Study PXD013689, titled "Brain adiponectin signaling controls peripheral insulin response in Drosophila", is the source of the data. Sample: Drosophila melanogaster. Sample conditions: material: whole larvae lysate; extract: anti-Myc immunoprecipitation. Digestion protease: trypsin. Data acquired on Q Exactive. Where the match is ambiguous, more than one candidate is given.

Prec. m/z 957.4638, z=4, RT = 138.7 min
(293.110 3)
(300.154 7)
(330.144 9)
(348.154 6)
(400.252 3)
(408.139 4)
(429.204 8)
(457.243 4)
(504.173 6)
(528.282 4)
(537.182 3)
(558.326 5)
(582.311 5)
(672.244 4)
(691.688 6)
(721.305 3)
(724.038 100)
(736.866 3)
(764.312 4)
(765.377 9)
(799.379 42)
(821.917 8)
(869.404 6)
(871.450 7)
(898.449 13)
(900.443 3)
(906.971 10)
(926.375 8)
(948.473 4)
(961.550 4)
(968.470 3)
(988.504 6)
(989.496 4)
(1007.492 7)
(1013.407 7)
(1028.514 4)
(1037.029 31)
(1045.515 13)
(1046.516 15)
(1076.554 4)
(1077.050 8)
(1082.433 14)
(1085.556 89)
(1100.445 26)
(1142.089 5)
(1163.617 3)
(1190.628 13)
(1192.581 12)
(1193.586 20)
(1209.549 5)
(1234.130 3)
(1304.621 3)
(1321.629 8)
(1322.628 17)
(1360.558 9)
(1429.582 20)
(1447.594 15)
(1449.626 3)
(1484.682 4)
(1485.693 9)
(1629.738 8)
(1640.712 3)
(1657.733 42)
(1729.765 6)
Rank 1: [Acetyl]-MDNTWVHSSPYSPLPPYAVIGGHDSDRTPIYVGR (confidence 99%)
Chemical formula: C172H252N46O52S; Monoisotopic mass: 3825.8209 Da; Error: +1.3 ppm; Bond coverage: 17 of 33; Organism: Drosophila melanogaster; Measured neutral mass: 3825.826 Da; Order not fixed by the main ion series: M1-T4, W5-H7, P10-Y11, G22-D24, S25-D26, R27-R34
Peak labels: 330.144 (SPY-H2O internal); 348.154 (SPY internal); 504.173 (b4); 528.282 (PPYAV internal); 582.311 (y10++); 672.244 (b5-H2O); 691.688 (y19+++); 724.038 (y20+++); 736.866 (y13++); 764.312 (b13-NH3++); 765.377 (y14++); 821.917 (y15++); 871.450 (y16++); 898.449 (y17-NH3++); 906.971 (y17++); 926.375 (b7); 961.550 (y8); 988.504 (y18++); 1013.407 (b8); 1028.514 (y19-NH3++); 1037.029 (y19++); 1076.554 (y20-H2O++); 1077.050 (y20-NH3++); 1082.433 (b9-H2O); 1085.556 (y20++); 1100.445 (b9); 1142.089 (y21++); 1163.617 (y10); 1190.628 (y22++); 1234.130 (y23++); 1360.558 (b11); 1429.582 (b12-H2O); 1447.594 (b12); 1629.738 (a14); 1640.712 (b14-NH3); 1657.733 (b14)